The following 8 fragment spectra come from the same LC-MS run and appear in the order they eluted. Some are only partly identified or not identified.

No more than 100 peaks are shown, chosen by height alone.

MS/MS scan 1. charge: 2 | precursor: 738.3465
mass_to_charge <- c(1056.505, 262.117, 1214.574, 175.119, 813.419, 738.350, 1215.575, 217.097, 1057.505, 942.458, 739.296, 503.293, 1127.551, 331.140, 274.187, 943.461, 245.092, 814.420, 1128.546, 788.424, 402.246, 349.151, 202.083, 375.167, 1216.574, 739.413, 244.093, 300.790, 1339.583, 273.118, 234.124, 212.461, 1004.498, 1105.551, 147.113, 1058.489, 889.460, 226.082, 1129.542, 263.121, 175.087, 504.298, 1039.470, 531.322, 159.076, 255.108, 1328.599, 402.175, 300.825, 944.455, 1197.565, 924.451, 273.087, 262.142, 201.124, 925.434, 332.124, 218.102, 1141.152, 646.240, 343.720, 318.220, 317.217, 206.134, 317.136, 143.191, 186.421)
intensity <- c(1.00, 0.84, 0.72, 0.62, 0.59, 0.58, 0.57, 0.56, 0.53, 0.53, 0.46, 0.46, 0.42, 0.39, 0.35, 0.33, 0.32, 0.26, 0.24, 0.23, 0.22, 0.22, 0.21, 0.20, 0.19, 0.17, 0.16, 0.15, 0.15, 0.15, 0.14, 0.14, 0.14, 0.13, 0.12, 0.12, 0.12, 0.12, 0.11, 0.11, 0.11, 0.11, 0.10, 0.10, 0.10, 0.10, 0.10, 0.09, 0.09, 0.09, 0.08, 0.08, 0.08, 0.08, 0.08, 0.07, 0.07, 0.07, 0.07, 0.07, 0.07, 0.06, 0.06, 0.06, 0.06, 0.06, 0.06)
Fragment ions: 159.076 = internal SA | 175.119 = y1 | 201.124 = internal VT | 202.083 = internal NS | 226.082 = internal NE-H2O | 234.124 = a2 | 244.093 = internal NE | 245.092 = b2-NH3 | 255.108 = internal NSA-H2O | 262.117 = b2 | 263.121 = b2 isotope | 273.118 = internal NSA | 274.187 = y2 | 331.140 = b3-H2O | 332.124 = b3-NH3 | 349.151 = b3 | 402.175 = b4-H2O | 402.246 = y3 | 503.293 = y4 | 504.298 = y4 isotope | 646.240 = b6-NH3 | 738.350 = prec++ | 813.419 = y7 | 814.420 = y7 isotope | 924.451 = y8-H2O | 925.434 = y8-NH3 | 942.458 = y8 | 943.461 = y8 isotope | 1039.470 = y9-NH3 | 1056.505 = y9 | 1057.505 = y9 isotope | 1127.551 = y10 | 1128.546 = y10 isotope | 1129.542 = y10 2nd isotope | 1214.574 = y11 | 1215.575 = y11 isotope | 1216.574 = y11 2nd isotope
Suggested sequence: FNSANED[Dehydrated]NVTQVR (85%)
Modifications: dehydration on D7; Calculated mass: 1474.6801 Da; Mass error: -1.1 ppm; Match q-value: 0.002; Organism: Rattus norvegicus

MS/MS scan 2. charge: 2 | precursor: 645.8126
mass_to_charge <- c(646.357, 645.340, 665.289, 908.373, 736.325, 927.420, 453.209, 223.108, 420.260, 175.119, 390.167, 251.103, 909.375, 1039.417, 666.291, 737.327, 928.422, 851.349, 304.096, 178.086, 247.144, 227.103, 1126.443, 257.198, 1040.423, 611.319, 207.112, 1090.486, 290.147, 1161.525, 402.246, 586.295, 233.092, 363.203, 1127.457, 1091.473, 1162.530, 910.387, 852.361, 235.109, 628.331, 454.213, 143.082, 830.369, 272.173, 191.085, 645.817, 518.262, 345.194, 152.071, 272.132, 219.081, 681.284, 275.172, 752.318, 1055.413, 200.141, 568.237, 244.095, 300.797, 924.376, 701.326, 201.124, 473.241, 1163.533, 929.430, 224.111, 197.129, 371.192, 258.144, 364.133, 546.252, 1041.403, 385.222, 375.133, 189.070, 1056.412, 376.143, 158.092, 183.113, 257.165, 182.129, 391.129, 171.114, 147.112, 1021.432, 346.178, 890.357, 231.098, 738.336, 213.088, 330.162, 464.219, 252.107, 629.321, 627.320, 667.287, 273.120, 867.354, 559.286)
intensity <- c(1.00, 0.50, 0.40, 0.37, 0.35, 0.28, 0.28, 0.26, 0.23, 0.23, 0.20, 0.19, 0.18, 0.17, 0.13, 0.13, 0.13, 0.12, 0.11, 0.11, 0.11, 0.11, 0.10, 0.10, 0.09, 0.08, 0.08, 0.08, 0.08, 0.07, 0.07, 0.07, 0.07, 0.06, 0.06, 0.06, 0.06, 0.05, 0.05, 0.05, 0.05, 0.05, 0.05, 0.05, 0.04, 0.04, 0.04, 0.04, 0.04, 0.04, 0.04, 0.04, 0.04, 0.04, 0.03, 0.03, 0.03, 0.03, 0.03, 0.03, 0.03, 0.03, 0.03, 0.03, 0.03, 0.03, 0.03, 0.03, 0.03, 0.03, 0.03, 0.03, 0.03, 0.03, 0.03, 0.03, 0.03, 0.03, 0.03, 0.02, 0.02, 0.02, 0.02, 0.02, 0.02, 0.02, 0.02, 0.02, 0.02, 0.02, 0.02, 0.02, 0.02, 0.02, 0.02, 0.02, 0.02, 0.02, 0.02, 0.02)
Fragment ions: 158.092 = y1-NH3 | 175.119 = y1 | 182.129 = b2-H2O | 183.113 = b2-NH3 | 200.141 = b2 | 345.194 = b3-H2O | 346.178 = b3-NH3 | 363.203 = b3 | 464.219 = y7++ | 586.295 = y4 | 701.326 = y5 | 830.369 = y6 | 927.420 = y7 | 928.422 = y7 isotope | 929.430 = y7 2nd isotope | 1090.486 = y8 | 1161.525 = y9 | 1162.530 = y9 isotope | 1163.533 = y9 2nd isotope
Suggested sequence: KAYPEDFYTR with an M+1 precursor (99%)
Modifications: none; Calculated mass: 1288.6088 Da; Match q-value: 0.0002; Organism: Rattus norvegicus

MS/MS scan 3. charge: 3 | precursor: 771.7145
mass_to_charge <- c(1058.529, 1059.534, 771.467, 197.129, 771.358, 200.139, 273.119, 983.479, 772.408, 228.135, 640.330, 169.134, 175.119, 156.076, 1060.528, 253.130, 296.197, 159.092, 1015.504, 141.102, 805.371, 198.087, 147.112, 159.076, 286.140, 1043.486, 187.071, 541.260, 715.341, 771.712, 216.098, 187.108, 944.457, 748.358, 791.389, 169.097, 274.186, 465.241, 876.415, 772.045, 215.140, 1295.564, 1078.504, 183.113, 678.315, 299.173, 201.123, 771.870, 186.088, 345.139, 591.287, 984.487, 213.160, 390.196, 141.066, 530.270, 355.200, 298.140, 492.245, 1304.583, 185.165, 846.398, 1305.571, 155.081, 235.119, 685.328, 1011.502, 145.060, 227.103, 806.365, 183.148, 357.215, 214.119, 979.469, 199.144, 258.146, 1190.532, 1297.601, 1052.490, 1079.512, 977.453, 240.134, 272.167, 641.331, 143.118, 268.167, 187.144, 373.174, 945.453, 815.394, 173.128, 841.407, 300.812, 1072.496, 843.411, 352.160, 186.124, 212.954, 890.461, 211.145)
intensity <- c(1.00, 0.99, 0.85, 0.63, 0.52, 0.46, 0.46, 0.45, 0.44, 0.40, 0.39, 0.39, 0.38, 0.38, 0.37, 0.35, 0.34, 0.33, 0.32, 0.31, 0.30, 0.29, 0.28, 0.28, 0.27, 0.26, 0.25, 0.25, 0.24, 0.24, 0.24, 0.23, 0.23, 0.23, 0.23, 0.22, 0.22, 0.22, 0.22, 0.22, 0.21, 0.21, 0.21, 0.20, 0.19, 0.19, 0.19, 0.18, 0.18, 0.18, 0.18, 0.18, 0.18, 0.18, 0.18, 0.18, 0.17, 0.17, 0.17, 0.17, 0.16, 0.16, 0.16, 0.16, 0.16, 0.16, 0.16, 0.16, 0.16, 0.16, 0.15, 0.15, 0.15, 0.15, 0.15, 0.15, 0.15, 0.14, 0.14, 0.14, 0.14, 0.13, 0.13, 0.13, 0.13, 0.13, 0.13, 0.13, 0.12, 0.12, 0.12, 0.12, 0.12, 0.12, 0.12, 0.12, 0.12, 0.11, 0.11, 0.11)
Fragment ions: 141.102 = a2 | 147.112 = y1 | 159.092 = imm. W | 169.097 = b2 | 258.146 = y2-H2O | 298.140 = b3 | 373.174 = y3-NH3 | 390.196 = y3 | 492.245 = y8++ | 715.341 = y17+++ | 944.457 = b8 | 945.453 = b8 isotope | 983.479 = y8 | 984.487 = y8 isotope | 1015.504 = b9 | 1297.601 = y10
Suggested sequence: APEKEEFLAWQHDLEVNEK with an M+1 precursor (45%)

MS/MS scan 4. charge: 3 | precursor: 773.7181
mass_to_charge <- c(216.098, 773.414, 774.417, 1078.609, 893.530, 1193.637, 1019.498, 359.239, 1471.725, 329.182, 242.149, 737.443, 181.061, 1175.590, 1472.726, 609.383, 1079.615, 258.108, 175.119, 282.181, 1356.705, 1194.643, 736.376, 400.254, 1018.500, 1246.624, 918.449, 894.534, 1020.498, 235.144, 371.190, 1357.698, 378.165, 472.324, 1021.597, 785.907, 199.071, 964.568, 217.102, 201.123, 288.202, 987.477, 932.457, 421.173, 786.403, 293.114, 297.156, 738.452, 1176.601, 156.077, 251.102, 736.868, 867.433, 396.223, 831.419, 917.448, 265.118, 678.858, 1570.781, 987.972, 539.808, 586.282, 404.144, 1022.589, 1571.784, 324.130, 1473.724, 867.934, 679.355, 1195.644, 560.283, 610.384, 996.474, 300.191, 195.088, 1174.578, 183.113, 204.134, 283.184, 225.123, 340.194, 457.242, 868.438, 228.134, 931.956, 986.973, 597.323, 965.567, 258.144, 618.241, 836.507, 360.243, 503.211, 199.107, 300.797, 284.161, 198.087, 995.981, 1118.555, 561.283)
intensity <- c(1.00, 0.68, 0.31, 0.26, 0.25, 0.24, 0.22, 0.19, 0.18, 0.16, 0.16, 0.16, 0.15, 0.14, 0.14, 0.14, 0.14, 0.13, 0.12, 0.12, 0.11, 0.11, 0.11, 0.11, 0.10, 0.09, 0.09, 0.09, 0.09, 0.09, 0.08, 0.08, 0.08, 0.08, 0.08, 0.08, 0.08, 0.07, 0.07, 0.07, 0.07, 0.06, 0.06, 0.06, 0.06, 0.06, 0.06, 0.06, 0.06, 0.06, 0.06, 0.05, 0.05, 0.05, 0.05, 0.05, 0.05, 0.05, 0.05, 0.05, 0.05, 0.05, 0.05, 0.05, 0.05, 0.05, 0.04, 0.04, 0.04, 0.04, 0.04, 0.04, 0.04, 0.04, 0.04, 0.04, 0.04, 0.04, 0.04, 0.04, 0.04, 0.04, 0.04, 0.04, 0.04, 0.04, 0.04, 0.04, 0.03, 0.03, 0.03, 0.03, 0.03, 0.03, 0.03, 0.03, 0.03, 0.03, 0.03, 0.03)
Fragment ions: 175.119 = y1 | 198.087 = b2-H2O | 199.071 = b2-NH3 | 216.098 = b2 | 217.102 = b2 isotope | 228.134 = internal VQ | 242.149 = internal QI | 258.108 = internal QE | 265.118 = internal EY-CO | 288.202 = y2 | 293.114 = internal EY | 329.182 = b3 | 359.239 = y3 | 360.243 = y3 isotope | 371.190 = internal IQE | 378.165 = internal YVD | 421.173 = internal QEY | 457.242 = b4 | 472.324 = y4 | 539.808 = y11++ | 586.282 = b5 | 597.323 = y12++ | 609.383 = y5 | 610.384 = y5 isotope | 678.858 = y13++ | 679.355 = y13++ isotope | 736.376 = y14++ | 737.443 = y6 | 738.452 = y6 isotope | 785.907 = y15++ | 786.403 = y15++ isotope | 836.507 = y7 | 867.433 = y16++ | 867.934 = y16++ isotope | 868.438 = y16++ 2nd isotope | 893.530 = y8 | 894.534 = y8 isotope | 931.956 = y17++ | 932.457 = y17++ isotope | 964.568 = y9 | 965.567 = y9 isotope | 986.973 = y18-H2O++ | 987.477 = y18-NH3++ | 987.972 = y18-NH3++ isotope | 995.981 = y18++ | 1021.597 = y10 | 1078.609 = y11 | 1079.615 = y11 isotope | 1193.637 = y12 | 1194.643 = y12 isotope | 1195.644 = y12 2nd isotope | 1356.705 = y13 | 1357.698 = y13 isotope | 1471.725 = y14 | 1472.726 = y14 isotope | 1473.724 = y14 2nd isotope | 1570.781 = y15 | 1571.784 = y15 isotope
Suggested sequence: SQIQEYVDYN[Deamidated]GGAGVQHIALR (99%)
Modifications: deamidation on N10; Calculated mass: 2318.1291 Da; Mass error: +1.4 ppm; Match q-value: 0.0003; Organism: Rattus norvegicus

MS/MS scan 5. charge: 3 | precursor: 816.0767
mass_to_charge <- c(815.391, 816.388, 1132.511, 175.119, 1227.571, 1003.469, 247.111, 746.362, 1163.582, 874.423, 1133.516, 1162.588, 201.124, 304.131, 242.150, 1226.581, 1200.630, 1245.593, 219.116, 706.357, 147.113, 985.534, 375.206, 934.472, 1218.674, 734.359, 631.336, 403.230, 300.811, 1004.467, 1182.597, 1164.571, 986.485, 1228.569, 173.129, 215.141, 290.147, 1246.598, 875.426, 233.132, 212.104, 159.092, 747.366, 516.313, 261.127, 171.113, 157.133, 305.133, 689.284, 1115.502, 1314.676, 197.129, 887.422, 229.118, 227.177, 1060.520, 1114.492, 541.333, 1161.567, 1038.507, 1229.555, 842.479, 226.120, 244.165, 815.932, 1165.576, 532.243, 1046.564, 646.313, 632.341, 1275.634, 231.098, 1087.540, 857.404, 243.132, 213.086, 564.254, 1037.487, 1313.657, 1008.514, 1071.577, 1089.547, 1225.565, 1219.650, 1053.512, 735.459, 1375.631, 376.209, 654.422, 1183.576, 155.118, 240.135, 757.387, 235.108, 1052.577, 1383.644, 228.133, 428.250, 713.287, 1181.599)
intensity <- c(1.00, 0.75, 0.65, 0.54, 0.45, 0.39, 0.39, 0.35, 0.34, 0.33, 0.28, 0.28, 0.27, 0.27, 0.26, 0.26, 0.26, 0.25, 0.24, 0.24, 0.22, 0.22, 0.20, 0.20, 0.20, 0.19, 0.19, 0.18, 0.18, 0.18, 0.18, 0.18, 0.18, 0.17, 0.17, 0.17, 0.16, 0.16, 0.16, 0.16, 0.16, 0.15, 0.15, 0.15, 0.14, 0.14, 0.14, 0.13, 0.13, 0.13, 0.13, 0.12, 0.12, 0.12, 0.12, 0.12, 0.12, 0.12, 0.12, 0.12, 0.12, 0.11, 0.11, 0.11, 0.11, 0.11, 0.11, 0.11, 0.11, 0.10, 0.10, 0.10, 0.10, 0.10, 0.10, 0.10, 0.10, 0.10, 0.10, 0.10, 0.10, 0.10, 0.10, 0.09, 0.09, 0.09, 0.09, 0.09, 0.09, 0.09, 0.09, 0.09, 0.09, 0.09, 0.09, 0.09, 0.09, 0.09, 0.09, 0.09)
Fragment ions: 175.119 = y1 | 242.150 = internal ALG | 290.147 = y2 | 403.230 = y3 | 428.250 = internal KDIA | 516.313 = y4 | 541.333 = b5 | 631.336 = y5 | 632.341 = y5 isotope | 654.422 = b6 | 746.362 = y6 | 747.366 = y6 isotope | 842.479 = b8 | 857.404 = y7-NH3 | 874.423 = y7 | 875.426 = y7 isotope | 1003.469 = y8 | 1004.467 = y8 isotope | 1071.577 = b10 | 1114.492 = y9-H2O | 1115.502 = y9-H2O isotope | 1132.511 = y9 | 1133.516 = y9 isotope | 1200.630 = b11 | 1227.571 = y10-H2O | 1228.569 = y10-H2O isotope | 1245.593 = y10 | 1246.598 = y10 isotope
Suggested sequence: LKDIALGMQTEIEEQDDILDR with an M+1 precursor (99%)
Modifications: none; Calculated mass: 2444.2105 Da; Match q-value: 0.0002; Organism: Rattus norvegicus

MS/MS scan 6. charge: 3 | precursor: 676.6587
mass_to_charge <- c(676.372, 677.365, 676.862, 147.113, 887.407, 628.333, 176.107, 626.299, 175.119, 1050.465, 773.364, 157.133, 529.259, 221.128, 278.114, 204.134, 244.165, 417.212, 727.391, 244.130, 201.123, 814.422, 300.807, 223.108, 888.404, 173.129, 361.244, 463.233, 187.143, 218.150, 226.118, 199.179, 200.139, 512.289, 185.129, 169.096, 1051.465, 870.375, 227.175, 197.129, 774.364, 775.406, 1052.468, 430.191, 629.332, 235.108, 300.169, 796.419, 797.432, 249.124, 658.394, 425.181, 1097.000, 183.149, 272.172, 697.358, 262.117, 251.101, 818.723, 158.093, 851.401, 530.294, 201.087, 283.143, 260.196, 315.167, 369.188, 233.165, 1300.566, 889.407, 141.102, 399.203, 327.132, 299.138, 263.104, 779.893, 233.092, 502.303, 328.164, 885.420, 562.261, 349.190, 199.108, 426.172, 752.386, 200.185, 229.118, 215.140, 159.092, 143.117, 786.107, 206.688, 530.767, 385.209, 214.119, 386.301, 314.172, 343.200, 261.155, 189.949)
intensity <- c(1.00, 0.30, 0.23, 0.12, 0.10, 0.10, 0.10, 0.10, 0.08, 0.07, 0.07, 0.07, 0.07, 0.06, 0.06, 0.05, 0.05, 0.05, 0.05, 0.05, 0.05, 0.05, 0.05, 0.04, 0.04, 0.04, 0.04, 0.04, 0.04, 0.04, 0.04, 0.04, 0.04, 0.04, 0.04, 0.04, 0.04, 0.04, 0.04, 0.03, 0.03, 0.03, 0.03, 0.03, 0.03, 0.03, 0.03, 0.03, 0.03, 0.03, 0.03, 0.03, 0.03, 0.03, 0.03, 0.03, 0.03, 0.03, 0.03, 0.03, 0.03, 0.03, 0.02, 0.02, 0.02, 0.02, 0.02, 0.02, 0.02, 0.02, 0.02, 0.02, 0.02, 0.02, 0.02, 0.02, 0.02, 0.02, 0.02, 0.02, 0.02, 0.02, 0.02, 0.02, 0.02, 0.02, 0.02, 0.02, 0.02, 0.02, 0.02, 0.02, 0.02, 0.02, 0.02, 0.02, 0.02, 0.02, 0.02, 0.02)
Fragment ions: 147.113 = y1 | 200.139 = y2-H2O | 201.123 = y2-NH3 | 218.150 = y2 | 314.172 = internal DVV | 315.167 = b3 | 343.200 = internal KDV | 349.190 = y3 | 399.203 = b8-NH3++ | 425.181 = internal YNF | 430.191 = b4 | 463.233 = y4 | 529.259 = b5 | 562.261 = b10-NH3++ | 626.299 = y5 | 628.333 = b6 | 629.332 = b6 isotope | 727.391 = b7 | 773.364 = y6 | 774.364 = y6 isotope | 796.419 = b8-H2O | 814.422 = b8 | 870.375 = y7-NH3 | 887.407 = y7 | 888.404 = y7 isotope | 889.407 = y7 2nd isotope | 1050.465 = y8 | 1051.465 = y8 isotope | 1052.468 = y8 2nd isotope | 1300.566 = y10
Suggested sequence: N[Deamidated]AKDVVVSYYNFYNMAK with an M+1 precursor (90%)
Modifications: deamidation on N1; Calculated mass: 2025.9506 Da; Organism: Rattus norvegicus

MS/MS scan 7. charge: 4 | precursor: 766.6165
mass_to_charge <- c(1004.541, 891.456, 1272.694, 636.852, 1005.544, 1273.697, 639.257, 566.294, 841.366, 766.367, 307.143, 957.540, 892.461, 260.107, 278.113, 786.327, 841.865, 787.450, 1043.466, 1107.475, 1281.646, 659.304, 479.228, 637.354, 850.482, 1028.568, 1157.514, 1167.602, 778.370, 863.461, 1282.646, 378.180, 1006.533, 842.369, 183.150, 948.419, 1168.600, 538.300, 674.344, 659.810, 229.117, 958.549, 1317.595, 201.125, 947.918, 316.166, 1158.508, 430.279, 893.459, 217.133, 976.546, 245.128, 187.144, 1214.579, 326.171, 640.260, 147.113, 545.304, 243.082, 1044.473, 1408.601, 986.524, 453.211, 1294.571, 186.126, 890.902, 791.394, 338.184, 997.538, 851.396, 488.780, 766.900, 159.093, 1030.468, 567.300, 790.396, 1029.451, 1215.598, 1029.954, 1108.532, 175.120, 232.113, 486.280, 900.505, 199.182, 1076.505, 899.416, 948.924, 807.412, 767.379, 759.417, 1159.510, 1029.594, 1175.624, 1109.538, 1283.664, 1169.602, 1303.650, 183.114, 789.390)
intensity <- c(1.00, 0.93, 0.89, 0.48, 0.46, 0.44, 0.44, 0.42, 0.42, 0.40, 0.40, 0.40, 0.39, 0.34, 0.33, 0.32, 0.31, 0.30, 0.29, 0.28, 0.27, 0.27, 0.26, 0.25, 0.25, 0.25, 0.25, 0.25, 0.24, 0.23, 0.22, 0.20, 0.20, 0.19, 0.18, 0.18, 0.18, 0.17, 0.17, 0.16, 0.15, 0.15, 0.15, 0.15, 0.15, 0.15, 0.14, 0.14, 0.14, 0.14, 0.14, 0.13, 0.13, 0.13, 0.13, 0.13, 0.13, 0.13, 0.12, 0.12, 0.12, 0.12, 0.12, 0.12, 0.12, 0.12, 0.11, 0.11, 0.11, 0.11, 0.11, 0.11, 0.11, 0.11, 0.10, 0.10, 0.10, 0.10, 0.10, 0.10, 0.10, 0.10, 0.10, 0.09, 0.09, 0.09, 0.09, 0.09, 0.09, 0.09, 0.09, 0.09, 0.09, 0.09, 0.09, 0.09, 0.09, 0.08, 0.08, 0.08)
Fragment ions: 147.113 = y1 | 159.093 = imm. W | 201.125 = a2 | 229.117 = b2 | 278.113 = internal YN | 307.143 = y2 | 326.171 = internal PDL | 338.184 = internal SLH | 378.180 = y3 | 453.211 = internal DSLH | 479.228 = y4 | 538.300 = a5 | 566.294 = b5 | 567.300 = b5 isotope | 639.257 = y5 | 640.260 = y5 isotope | 778.370 = b7 | 786.327 = y6 | 841.366 = y14++ | 841.865 = y14++ isotope | 842.369 = y14++ 2nd isotope | 863.461 = a8 | 890.902 = y15++ | 891.456 = b8 | 892.461 = b8 isotope | 893.459 = b8 2nd isotope | 899.416 = y7 | 947.918 = y16++ | 948.419 = y16++ isotope | 948.924 = y16++ 2nd isotope | 976.546 = a9 | 986.524 = b9-H2O | 1004.541 = b9 | 1005.544 = b9 isotope | 1029.451 = y17++ | 1029.954 = y17++ isotope | 1043.466 = y9 | 1044.473 = y9 isotope | 1157.514 = y10 | 1158.508 = y10 isotope | 1159.510 = y10 2nd isotope | 1167.602 = b10 | 1168.600 = b10 isotope | 1169.602 = b10 2nd isotope | 1281.646 = b11 | 1282.646 = b11 isotope | 1294.571 = y11 | 1408.601 = y12
Suggested sequence: LDSLHPDLIYNVSWNHNGSLFC[Carbamidomethyl]TAC[Carbamidomethyl]K with an M+2 precursor (99%)
Modifications: carbamidomethylation on C22 and carbamidomethylation on C25; Calculated mass: 3060.4222 Da; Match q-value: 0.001; Organism: Rattus norvegicus

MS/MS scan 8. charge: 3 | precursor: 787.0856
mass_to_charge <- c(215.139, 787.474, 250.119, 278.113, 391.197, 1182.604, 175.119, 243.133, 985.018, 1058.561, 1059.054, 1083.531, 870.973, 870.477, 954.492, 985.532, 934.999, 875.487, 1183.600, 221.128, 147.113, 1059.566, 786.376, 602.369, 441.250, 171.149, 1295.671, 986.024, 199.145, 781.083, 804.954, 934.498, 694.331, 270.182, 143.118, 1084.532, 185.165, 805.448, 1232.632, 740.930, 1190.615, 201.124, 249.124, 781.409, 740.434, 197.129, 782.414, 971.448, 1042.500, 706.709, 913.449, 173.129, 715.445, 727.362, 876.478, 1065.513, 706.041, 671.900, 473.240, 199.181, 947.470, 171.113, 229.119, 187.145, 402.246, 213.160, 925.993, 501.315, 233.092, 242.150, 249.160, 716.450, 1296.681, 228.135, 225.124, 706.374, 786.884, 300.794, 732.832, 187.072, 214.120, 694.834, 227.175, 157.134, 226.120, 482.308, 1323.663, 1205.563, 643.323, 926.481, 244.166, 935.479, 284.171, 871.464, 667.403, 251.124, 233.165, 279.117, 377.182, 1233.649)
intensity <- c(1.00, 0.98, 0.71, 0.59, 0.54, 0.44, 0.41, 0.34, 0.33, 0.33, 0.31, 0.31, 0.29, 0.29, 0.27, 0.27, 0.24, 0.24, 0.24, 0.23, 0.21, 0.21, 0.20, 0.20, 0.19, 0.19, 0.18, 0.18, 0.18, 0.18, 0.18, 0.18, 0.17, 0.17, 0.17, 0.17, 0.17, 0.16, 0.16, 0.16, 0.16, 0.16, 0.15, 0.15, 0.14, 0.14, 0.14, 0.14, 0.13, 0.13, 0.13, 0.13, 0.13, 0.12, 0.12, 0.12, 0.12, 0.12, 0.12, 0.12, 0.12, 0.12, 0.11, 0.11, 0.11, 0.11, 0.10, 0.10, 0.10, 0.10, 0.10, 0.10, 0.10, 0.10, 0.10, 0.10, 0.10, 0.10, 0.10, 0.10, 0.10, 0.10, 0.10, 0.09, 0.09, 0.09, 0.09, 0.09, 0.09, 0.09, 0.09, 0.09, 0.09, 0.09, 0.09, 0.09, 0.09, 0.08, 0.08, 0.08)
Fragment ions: 175.119 = y1 | 215.139 = a2 | 225.124 = b2-H2O | 243.133 = b2 | 377.182 = internal FTQ | 473.240 = b4-H2O | 671.900 = y11++ | 706.041 = y17+++ | 706.374 = y17+++ isotope | 706.709 = y17+++ 2nd isotope | 740.434 = y12++ | 740.930 = y12++ isotope | 781.083 = prec-NH3+++ | 804.954 = y13++ | 870.477 = y14++ | 870.973 = y14++ isotope | 925.993 = y15-NH3++ | 934.498 = y15++ | 934.999 = y15++ isotope | 985.018 = y16++ | 1058.561 = y17++ | 1059.054 = y17++ isotope
Suggested sequence: EIFTQMEHNFLNRPVTLLR with an M+1 precursor (99%)
Modifications: none; Calculated mass: 2357.2314 Da; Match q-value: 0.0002

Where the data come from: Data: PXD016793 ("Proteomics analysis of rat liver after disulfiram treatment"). Taxon: Rattus norvegicus. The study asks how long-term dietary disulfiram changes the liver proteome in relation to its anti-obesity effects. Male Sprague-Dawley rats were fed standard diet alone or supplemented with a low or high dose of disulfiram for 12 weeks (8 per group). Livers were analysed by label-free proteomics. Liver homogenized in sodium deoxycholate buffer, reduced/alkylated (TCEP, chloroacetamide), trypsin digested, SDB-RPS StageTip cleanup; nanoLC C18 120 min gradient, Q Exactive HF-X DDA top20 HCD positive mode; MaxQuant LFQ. Conditions of this sample: strain: Sprague-Dawley; material: liver; treatment: disulfiram; dose: 100 mg/kg body weight; medium: standard diet; time: 12 weeks. Proteins were digested with trypsin. Method used for fragmentation: HCD.